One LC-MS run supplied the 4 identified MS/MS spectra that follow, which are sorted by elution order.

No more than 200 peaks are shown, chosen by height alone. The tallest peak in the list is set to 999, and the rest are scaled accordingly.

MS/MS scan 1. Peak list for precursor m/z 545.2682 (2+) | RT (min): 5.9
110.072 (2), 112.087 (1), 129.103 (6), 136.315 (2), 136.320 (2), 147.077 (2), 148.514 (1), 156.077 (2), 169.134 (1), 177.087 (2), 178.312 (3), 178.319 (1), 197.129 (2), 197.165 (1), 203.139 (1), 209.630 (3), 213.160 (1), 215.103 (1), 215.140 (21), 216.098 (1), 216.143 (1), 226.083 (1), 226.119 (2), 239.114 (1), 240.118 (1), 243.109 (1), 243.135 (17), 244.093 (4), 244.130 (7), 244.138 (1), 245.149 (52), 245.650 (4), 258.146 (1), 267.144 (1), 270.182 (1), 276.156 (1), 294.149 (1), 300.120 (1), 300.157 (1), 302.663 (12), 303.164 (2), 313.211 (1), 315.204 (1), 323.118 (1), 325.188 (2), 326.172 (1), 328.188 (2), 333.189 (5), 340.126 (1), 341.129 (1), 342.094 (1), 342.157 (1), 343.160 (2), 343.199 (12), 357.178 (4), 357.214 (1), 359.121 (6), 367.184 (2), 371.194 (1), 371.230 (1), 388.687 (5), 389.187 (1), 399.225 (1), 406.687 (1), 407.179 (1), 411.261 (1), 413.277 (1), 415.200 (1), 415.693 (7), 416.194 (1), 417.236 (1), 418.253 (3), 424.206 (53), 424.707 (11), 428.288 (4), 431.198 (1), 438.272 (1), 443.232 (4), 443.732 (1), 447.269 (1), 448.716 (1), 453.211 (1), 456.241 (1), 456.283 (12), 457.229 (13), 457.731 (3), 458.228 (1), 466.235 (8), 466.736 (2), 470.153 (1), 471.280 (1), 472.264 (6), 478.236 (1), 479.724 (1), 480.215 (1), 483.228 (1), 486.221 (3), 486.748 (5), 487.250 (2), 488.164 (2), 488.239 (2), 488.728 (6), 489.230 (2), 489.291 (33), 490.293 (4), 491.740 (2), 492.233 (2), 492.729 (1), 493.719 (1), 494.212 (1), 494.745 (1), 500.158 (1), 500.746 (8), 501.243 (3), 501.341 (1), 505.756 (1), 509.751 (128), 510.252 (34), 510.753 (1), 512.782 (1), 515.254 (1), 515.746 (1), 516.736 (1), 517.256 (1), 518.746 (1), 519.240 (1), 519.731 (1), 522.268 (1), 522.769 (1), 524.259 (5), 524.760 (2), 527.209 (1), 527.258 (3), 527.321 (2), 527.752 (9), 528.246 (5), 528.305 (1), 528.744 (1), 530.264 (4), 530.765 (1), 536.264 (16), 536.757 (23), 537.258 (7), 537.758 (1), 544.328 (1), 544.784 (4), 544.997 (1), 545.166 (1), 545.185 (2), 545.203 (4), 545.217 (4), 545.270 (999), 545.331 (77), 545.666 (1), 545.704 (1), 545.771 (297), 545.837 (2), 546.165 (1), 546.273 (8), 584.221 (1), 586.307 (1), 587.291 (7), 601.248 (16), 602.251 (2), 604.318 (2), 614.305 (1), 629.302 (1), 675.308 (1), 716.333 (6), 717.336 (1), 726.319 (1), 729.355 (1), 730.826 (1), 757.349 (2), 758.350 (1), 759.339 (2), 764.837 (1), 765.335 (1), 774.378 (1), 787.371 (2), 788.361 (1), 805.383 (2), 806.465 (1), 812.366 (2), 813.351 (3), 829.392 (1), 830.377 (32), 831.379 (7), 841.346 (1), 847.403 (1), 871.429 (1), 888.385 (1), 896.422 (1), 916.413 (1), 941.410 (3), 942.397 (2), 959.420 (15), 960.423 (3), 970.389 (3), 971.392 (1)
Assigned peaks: 177.087 = y2, 333.189 = y3, 489.291 = y4, 245.149 = y4(2+), 604.318 = y5, 302.663 = y5(2+), 367.184 = y6(2+), 847.403 = y7, 424.206 = y7(2+), 488.728 = y8(2+), 243.135 = b2, 357.178 = b3, 486.221 = b4, 601.248 = b5, 757.349 = b6, 457.229 = b7(2+), 500.746 = b8(2+), 471.280 = y4-H2O, 472.264 = y4-NH3, 586.307 = y5-H2O, 587.291 = y5-NH3, 294.149 = y5-NH3(2+), 716.333 = y6-NH3, 829.392 = y7-H2O, 830.377 = y7-NH3, 415.200 = y7-H2O(2+), 415.693 = y7-NH3(2+), 959.420 = y8-NH3, 479.724 = y8-H2O(2+), 480.215 = y8-NH3(2+), 584.221 = b5-NH3, 896.422 = b7-NH3, 448.716 = b7-NH3(2+), 491.740 = b8-H2O(2+), 492.233 = b8-NH3(2+), 215.140 = a2, 458.228 = a4, 729.355 = a6, 536.264 = precursor-H2O(2+), 536.757 = precursor-NH3(2+), 545.270 = precursor(2+), 216.098 = int(EN-CO), 226.083 = int(EN-H2O), 244.093 = int(EN), 313.211 = int(RR), 359.121 = int(NED), 488.164 = int(ENED), 112.087 = immonium R-NH3, 216.143 = a2 isotope, 244.138 = b2 isotope, 245.650 = y4(2+) isotope, 303.164 = y5(2+) isotope, 416.194 = y7-NH3(2+) isotope, 424.707 = y7(2+) isotope, 457.731 = b7(2+) isotope, 489.230 = y8(2+) isotope, 490.293 = y4 isotope, 501.243 = b8(2+) isotope, 537.258 = precursor-NH3(2+) isotope, 537.758 = precursor-NH3(2+) 2nd isotope, 602.251 = b5 isotope, 717.336 = y6-NH3 isotope, 758.350 = b6 isotope, 831.379 = y7-NH3 isotope, 960.423 = y8-NH3 isotope
Proposed peptides:
1) LENEDRRSA - 99%
Matched intensity: 65%; Cleavages seen: 8 of 8; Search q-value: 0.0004; Species: Homo sapiens; Specificity: one end was not made by the enzyme; Residues whose order the peaks leave open: none

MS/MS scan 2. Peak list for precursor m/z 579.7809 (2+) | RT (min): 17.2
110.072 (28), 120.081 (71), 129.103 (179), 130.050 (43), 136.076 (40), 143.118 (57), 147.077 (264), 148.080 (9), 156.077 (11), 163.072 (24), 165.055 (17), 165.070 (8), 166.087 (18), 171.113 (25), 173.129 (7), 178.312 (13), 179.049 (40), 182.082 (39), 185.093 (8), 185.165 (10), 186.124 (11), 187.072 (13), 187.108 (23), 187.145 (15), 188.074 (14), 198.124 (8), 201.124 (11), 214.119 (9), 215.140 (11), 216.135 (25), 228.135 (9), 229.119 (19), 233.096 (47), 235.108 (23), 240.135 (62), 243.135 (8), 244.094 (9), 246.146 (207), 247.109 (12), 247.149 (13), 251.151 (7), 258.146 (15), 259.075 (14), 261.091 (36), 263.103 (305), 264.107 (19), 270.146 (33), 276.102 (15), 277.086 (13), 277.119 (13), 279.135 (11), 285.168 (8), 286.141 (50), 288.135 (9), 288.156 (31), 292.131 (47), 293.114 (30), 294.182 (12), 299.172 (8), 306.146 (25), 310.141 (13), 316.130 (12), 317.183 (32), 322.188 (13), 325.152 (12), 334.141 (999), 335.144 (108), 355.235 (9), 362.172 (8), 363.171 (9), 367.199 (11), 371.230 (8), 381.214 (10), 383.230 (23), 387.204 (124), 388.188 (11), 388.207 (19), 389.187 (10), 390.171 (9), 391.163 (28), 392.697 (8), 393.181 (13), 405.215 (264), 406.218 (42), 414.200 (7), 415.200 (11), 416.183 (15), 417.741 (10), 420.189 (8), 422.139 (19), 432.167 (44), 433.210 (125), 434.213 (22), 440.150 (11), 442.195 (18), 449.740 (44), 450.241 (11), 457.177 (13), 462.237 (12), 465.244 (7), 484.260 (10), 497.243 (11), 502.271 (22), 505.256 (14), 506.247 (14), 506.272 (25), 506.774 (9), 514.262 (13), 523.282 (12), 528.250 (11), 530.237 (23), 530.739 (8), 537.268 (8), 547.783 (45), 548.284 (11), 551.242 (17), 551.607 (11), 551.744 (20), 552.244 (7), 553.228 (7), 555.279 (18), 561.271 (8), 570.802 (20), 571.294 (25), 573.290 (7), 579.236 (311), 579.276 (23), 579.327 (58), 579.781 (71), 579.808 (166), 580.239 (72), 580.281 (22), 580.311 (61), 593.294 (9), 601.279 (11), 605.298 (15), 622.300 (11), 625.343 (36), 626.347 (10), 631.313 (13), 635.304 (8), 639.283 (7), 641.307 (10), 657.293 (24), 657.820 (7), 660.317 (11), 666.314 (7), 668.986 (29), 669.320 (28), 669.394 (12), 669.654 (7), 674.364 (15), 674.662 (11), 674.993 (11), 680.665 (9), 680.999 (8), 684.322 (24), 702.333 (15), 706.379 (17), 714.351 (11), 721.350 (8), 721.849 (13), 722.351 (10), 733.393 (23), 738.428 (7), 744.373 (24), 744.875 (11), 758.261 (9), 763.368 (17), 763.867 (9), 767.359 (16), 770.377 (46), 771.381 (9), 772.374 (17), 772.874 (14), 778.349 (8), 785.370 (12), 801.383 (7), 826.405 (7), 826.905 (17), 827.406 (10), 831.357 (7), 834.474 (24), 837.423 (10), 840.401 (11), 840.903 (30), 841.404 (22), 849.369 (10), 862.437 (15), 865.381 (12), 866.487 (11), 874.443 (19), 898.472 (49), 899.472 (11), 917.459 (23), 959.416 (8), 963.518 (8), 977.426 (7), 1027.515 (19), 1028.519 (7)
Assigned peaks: 166.087 = y1, 294.182 = y2, 381.214 = y3, 528.250 = y4, 657.293 = y5, 770.377 = y6, 898.472 = y7, 449.740 = y7(2+), 1027.515 = y8, 514.262 = y8(2+), 261.091 = b2, 502.271 = b4, 631.313 = b5, 778.349 = b6, 865.381 = b7, 497.243 = b8(2+), 593.294 = y5-CH4SO, 639.283 = y5-H2O, 706.379 = y6-CH4SO, 834.474 = y7-CH4SO, 417.741 = y7-CH4SO(2+), 963.518 = y8-CH4SO, 505.256 = y8-H2O(2+), 484.260 = b4-H2O, 714.351 = b6-CH4SO, 801.383 = b7-CH4SO, 233.096 = a2, 547.783 = precursor-CH4SO(2+), 579.781 = precursor(2+), 120.081 = immonium F, 450.241 = y7(2+) isotope, 548.284 = precursor-CH4SO(2+) isotope, 580.281 = precursor(2+) isotope, 771.381 = y6 isotope, 899.472 = y7 isotope, 1028.519 = y8 isotope
Proposed peptides:
1) MEKLEM(+15.99)SKF - 90%
Matched intensity: 12%; Cleavages seen: 8 of 8; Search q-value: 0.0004; Species: Homo sapiens; Specificity: one end was not made by the enzyme; Residues whose order the peaks leave open: none

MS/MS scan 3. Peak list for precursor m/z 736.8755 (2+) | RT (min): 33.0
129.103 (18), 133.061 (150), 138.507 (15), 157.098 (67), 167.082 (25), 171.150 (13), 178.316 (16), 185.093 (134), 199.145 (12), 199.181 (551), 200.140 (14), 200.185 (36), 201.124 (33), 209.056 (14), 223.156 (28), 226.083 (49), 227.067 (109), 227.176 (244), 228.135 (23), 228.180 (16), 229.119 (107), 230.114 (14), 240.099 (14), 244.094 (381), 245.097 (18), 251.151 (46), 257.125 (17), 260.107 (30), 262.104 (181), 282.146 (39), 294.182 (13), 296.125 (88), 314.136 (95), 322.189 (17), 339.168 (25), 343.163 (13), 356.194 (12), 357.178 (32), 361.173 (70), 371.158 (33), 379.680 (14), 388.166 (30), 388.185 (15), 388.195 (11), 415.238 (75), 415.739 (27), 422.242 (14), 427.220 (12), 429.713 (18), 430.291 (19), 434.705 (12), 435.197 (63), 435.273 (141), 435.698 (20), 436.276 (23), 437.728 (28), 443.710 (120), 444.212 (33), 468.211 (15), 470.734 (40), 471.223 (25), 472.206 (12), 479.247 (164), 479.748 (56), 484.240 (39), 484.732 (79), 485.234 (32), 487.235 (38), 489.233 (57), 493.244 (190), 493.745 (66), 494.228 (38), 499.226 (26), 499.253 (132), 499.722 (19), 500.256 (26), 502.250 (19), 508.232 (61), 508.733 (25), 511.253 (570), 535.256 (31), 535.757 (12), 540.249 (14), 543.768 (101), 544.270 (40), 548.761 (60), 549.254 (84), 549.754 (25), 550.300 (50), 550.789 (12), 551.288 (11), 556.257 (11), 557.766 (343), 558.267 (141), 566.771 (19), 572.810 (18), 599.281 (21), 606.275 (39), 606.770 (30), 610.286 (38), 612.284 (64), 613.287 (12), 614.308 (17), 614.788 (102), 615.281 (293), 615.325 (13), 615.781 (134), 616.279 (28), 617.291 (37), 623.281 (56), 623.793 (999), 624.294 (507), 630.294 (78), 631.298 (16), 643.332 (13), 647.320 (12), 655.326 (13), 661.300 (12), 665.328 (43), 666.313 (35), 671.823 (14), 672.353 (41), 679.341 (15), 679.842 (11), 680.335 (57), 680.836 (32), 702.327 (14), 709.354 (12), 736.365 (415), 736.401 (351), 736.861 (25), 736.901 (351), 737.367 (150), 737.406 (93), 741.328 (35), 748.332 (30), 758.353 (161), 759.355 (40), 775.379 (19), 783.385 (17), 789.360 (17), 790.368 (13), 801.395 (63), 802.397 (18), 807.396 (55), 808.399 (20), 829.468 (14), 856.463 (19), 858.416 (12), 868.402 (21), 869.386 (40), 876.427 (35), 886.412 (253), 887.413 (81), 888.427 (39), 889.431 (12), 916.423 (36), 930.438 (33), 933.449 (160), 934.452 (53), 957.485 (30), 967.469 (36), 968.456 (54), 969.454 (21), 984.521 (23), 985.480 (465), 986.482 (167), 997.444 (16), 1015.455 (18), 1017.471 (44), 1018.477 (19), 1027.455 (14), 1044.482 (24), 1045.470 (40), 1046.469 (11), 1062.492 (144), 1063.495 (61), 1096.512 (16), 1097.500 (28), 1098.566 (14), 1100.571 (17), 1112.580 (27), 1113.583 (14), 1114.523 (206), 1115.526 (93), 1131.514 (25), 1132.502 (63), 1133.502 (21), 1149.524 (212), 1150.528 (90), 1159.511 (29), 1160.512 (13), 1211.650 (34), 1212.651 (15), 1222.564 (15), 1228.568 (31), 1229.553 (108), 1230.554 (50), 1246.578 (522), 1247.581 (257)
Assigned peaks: 133.061 = y1, 262.104 = y2, 361.173 = y3, 489.233 = y4, 617.291 = y5, 748.332 = y6, 876.427 = y7, 933.449 = y8, 1062.492 = y9, 1149.524 = y10, 1246.578 = y11, 623.793 = y11(2+), 680.335 = y12(2+), 227.176 = b2, 856.463 = b8, 984.521 = b9, 1112.580 = b10, 1211.650 = b11, 244.094 = y2-H2O, 343.163 = y3-H2O, 471.223 = y4-H2O, 472.206 = y4-NH3, 599.281 = y5-H2O, 858.416 = y7-H2O, 429.713 = y7-H2O(2+), 916.423 = y8-NH3, 1044.482 = y9-H2O, 1045.470 = y9-NH3, 1131.514 = y10-H2O, 1132.502 = y10-NH3, 1228.568 = y11-H2O, 1229.553 = y11-NH3, 614.788 = y11-H2O(2+), 615.281 = y11-NH3(2+), 671.823 = y12-NH3(2+), 199.181 = a2, 157.098 = int(PS-CO), 167.082 = int(PS-H2O), 185.093 = int(PS), 200.140 = int(QV-CO), 201.124 = int(VE-CO), 228.135 = int(QV), 229.119 = int(VE), 257.125 = int(QQ), 260.107 = int(MQ), 296.125 = int(PSE-H2O), 314.136 = int(PSE), 339.168 = int(QVE-H2O), 356.194 = int(QQV), 357.178 = int(QVE), 371.158 = int(PSEG), 388.166 = int(MQQ), 427.220 = int(LPSE), 485.234 = int(QQVE), 487.235 = int(MQQV), 499.253 = int(PSEGK), 630.294 = int(PSEGKM), 200.185 = a2 isotope, 228.180 = b2 isotope, 245.097 = y2-H2O isotope, 500.256 = int(PSEGK) isotope, 615.781 = y11-NH3(2+) isotope, 616.279 = y11-NH3(2+) 2nd isotope, 624.294 = y11(2+) isotope, 631.298 = int(PSEGKM) isotope, 680.836 = y12(2+) isotope, 934.452 = y8 isotope, 1046.469 = y9-NH3 isotope, 1063.495 = y9 isotope, 1113.583 = b10 isotope, 1133.502 = y10-NH3 isotope, 1150.528 = y10 isotope, 1212.651 = b11 isotope, 1230.554 = y11-NH3 isotope, 1247.581 = y11 isotope
Proposed peptides:
1) ILPSEGKMQQVEN - 99%
Matched intensity: 49%; Cleavages seen: 12 of 12; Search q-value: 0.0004; Species: Homo sapiens; Specificity: one end was not made by the enzyme; Residues whose order the peaks leave open: none

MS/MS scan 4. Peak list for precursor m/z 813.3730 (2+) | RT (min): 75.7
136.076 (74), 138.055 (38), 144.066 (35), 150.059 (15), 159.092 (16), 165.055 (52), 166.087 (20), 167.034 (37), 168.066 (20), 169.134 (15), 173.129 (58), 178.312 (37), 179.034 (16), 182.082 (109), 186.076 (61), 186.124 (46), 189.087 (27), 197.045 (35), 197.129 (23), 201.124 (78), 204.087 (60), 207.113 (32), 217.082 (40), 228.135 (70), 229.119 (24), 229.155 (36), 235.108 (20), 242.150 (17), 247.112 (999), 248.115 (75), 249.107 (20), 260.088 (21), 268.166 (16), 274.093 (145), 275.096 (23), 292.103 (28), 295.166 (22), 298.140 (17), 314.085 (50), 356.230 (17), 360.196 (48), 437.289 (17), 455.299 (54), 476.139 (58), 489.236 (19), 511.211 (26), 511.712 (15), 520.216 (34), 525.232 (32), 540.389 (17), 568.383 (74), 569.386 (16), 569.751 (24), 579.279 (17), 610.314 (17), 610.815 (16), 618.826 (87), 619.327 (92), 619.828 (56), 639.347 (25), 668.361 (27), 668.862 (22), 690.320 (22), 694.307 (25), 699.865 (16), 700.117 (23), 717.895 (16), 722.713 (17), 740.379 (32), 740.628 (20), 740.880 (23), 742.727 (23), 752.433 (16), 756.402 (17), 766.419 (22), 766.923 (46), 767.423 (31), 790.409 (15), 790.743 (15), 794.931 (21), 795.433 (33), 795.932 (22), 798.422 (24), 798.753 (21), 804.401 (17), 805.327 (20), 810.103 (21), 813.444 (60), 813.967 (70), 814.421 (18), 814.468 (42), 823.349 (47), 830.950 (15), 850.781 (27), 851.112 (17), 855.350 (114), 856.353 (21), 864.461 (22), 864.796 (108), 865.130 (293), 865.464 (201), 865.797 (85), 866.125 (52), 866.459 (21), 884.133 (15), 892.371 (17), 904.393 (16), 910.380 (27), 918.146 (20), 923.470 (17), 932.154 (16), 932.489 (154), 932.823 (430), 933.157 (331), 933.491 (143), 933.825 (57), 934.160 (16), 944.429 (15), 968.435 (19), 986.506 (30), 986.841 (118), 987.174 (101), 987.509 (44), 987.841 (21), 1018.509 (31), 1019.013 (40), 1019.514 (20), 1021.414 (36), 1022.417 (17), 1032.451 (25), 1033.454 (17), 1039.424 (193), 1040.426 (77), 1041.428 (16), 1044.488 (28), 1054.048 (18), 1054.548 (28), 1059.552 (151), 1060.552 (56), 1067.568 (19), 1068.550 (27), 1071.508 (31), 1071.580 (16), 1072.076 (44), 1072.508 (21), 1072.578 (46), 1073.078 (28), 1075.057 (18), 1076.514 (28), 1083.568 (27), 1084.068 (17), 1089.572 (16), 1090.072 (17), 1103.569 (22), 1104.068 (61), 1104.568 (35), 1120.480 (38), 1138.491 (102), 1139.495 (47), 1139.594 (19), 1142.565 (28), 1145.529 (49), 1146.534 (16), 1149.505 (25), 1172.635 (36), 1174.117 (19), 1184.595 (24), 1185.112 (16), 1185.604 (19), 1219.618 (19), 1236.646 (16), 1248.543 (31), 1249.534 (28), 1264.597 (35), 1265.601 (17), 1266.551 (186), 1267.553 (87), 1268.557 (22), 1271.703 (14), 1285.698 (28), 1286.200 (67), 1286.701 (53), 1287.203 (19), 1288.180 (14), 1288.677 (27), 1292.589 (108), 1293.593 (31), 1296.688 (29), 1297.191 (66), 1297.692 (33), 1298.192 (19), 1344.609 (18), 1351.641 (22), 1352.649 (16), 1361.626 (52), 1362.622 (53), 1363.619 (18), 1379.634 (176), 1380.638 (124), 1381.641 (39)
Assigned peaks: 150.059 = y1, 247.112 = y2, 360.196 = y3, 235.108 = b2, 579.279 = b5, 694.307 = b6, 823.349 = b7, 910.380 = b8, 1039.424 = b9, 520.216 = b9(2+), 1138.491 = b10, 569.751 = b10(2+), 1266.551 = b11, 1379.634 = b12, 690.320 = b12(2+), 892.371 = b8-H2O, 1021.414 = b9-H2O, 511.211 = b9-H2O(2+), 1120.480 = b10-H2O, 1248.543 = b11-H2O, 1361.626 = b12-H2O, 207.113 = a2, 1351.641 = a12, 248.115 = y2 isotope, 511.712 = b9-H2O(2+) isotope, 1022.417 = b9-H2O isotope, 1040.426 = b9 isotope, 1041.428 = b9 2nd isotope, 1139.495 = b10 isotope, 1267.553 = b11 isotope, 1268.557 = b11 2nd isotope, 1352.649 = a12 isotope, 1362.622 = b12-H2O isotope, 1363.619 = b12-H2O 2nd isotope, 1380.638 = b12 isotope, 1381.641 = b12 2nd isotope
Proposed peptides:
1) SFTKDDESEVQIPM - 99%
Matched intensity: 28%; Cleavages seen: 10 of 13; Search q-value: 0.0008; Species: Homo sapiens; Specificity: one end was not made by the enzyme; Residues whose order the peaks leave open: S1-F2, T3-D5

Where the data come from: Derived from Homo sapiens. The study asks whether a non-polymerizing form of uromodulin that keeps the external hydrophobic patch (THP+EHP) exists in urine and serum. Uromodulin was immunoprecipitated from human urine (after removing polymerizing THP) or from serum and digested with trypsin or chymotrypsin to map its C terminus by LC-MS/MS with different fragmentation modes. Sample conditions: method: Orbitrap Fusion Lumos, chymotrypsin digest, EThcD. Proteolysis: chymotrypsin. Peptides were fragmented with HCD.